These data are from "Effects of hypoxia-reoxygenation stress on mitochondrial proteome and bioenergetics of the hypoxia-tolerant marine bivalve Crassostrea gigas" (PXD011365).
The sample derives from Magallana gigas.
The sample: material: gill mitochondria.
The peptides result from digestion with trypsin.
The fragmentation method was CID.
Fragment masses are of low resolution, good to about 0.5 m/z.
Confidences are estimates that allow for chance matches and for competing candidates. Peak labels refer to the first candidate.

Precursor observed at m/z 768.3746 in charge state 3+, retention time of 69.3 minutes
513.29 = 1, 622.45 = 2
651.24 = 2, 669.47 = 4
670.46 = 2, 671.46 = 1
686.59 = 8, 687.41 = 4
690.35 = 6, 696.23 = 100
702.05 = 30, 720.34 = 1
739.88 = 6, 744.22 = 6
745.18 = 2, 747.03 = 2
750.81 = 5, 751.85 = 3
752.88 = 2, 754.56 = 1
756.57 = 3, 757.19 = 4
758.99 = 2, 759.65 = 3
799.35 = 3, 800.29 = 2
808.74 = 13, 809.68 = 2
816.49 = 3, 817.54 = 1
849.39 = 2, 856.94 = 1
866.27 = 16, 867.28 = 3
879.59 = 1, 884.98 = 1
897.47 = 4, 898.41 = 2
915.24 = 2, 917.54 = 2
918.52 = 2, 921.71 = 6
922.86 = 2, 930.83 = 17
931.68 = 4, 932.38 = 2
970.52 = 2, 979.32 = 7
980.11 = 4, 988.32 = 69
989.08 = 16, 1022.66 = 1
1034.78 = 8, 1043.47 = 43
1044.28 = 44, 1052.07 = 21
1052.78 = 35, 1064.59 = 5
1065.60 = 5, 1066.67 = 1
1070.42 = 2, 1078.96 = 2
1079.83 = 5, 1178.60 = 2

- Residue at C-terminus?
  Lysine (K).

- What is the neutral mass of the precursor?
  2302.102 Da [(m/z − 1.00728) × 3].

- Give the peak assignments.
  897.47: y7
686.59: y11 2+
808.74: y13 2+ +ED
866.27: y14 2+ +D
930.83: y15 2+ +E
988.32: y16 2+ +D
1052.07: y17 2+ +Q
702.05: y17 3+
932.38: b8
898.41: y7 isotope

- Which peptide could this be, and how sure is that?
  SLQDEDEDAFKKQFSQFIK (prob. 0.99)

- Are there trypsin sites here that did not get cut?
  2 altogether: after K11 and K12.

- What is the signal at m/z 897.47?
  The ion y7 gives the peak at m/z 897.47; it corresponds to the last 7 residues (QFSQFIK), charge 1+.

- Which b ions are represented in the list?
  b8.